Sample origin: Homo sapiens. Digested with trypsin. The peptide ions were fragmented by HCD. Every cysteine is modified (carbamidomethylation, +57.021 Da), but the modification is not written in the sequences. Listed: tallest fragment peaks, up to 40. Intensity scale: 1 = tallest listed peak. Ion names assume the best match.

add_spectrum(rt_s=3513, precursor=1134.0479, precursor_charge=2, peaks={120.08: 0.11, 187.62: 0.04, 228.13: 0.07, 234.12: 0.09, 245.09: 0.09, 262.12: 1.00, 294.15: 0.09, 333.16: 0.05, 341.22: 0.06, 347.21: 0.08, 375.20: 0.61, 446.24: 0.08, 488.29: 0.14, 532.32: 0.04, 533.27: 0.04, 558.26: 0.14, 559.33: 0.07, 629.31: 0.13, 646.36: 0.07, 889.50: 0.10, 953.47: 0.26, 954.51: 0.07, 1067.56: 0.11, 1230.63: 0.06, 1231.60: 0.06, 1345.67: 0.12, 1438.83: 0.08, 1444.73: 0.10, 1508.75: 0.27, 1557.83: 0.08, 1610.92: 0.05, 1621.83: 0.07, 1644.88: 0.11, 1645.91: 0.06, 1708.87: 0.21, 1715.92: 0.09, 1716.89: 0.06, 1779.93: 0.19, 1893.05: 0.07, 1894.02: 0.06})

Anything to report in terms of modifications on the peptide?
Yes, this peptide carries oxidation on M18.

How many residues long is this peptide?
19 residues long.

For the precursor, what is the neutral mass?
Evaluating 2 × (m/z − 1.00728) gives 2266.081 Da.

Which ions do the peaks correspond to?
120.08: Imm-F; 228.13: internal NI; 234.12: a2; 245.09: b2-NH3; 262.12: b2; 294.15: y2; 341.22: internal NII; 347.21: a3; 375.20: b3; 488.29: b4; 558.26: y4; 559.33: b5; 629.31: y5; 646.36: b6; 953.47: y8

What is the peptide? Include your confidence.
FNIIASLYDYNPNLATYM[+15.9949]K - 99%

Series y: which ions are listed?
y2, y4, y5 and y8.

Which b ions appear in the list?
b2, b3, b4, b5 and b6.

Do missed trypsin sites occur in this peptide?
No.

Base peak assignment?
What appears at m/z 262.12 is b2, namely the first 2 residues (FN), charge 1+.